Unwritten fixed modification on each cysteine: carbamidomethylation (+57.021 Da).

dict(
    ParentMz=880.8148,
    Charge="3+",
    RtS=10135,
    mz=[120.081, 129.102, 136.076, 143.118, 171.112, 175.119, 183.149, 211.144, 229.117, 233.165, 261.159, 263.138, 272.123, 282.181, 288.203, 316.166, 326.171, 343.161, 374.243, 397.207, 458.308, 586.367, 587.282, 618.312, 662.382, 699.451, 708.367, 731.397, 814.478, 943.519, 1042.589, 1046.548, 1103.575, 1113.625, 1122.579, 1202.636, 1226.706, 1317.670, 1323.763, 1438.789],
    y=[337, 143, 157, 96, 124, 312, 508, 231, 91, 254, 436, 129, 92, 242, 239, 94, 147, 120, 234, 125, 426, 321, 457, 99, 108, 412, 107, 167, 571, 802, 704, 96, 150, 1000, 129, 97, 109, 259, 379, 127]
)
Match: FLLLDEPFAGVDPIAVEDIQGIIR (very high, 99%)
Formula: C123H194N28O36 | Monoisotopic mass: 2639.4211 Da | Error: +0.6 ppm | Backbone bonds with an ion: 17 of 23 | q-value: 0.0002
Fragment ions: 120.081: imm(F) | 143.118: internal AV-CO | 171.112: internal AV | 175.119: y1 | 183.149: internal PI-CO | 211.144: internal PI | 229.117: internal LD | 233.165: a2 | 261.159: b2 | 272.123: internal GVD | 282.181: internal PIA | 288.203: y2 | 316.166: internal PFA | 326.171: internal DPI | 343.161: internal AGVD | 374.243: b3 | 397.207: internal DPIA | 458.308: y4 | 586.367: y5 | 587.282: internal PFAGVD | 662.382: y12^2 | 699.451: y6 | 731.397: b6 | 814.478: y7 | 943.519: y8 | 1042.589: y9 | 1046.548: b9 | 1103.575: b10 | 1113.625: y10 | 1202.636: b11 | 1226.706: y11 | 1317.670: b12 | 1323.763: y12 | 1438.789: y13

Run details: The digesting enzyme was trypsin.